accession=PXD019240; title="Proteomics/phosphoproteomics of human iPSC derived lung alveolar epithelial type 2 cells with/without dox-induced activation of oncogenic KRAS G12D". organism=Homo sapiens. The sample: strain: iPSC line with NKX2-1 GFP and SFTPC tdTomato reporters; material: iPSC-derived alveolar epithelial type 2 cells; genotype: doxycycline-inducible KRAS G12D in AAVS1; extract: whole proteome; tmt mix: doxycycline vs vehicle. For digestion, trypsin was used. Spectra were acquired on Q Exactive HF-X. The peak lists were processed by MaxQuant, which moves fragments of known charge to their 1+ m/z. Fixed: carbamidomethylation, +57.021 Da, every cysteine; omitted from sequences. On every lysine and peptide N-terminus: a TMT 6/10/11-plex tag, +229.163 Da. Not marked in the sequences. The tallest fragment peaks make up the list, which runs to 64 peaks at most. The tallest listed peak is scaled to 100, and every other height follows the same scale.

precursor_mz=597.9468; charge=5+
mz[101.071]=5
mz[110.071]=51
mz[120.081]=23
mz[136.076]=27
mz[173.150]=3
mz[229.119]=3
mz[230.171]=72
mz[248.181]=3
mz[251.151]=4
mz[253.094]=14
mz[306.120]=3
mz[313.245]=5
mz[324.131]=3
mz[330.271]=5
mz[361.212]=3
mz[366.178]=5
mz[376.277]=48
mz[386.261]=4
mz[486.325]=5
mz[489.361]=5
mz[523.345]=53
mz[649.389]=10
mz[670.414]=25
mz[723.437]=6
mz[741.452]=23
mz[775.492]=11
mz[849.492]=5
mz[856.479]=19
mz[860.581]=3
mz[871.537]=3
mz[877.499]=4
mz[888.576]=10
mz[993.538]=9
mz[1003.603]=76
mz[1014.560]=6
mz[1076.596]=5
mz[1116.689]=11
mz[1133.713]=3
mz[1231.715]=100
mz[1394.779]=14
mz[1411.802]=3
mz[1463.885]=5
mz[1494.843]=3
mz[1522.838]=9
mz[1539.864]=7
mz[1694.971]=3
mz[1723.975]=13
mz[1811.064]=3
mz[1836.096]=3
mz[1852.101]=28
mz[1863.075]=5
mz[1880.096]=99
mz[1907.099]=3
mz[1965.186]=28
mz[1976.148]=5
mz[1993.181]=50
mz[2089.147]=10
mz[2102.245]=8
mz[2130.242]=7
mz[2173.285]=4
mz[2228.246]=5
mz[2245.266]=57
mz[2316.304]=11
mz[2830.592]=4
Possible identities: {"MGKIDIDYQKLHDAFFK": "99%"}
PTMs: only the fixed ones
Chemical formula: C128[13C]16H225N27[15N]4O34S
Mass error: +0.2 ppm
Intensity explained: 90%
Bond coverage: 15 of 16
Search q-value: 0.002
Protein: Splicing factor 3B subunit 2 (SF3B2, Q13435)
Residues: 561-577
Assignments:
y1 376.277
y2 523.345
y3 670.414
y4 741.452
y5 856.479
y6 993.538
y8 1463.885
b1 361.212
b3 775.492
b4 888.576
b5 1003.603
b6 1116.689
b7 1231.715
b8 1394.779
b9 1522.838
b10 1880.096
b11 1993.181
b12 2130.242
b13 2245.266
b14 2316.304
y8-H2O^2+ 723.437
b10-NH3 1863.075
b11-NH3 1976.148
b13-NH3 2228.246
a4 860.581
a9 1494.843
a10 1852.101
a11 1965.186
a12 2102.245
internal-ID 229.119
internal-LH 251.151
internal-HD 253.094
internal-HDA 324.131
internal-LHD 366.178
internal-QK 486.325
internal-YQK 649.389
immonium Q 101.071
immonium H 110.071
immonium F 120.081
immonium Y 136.076
cleaved tag 230.171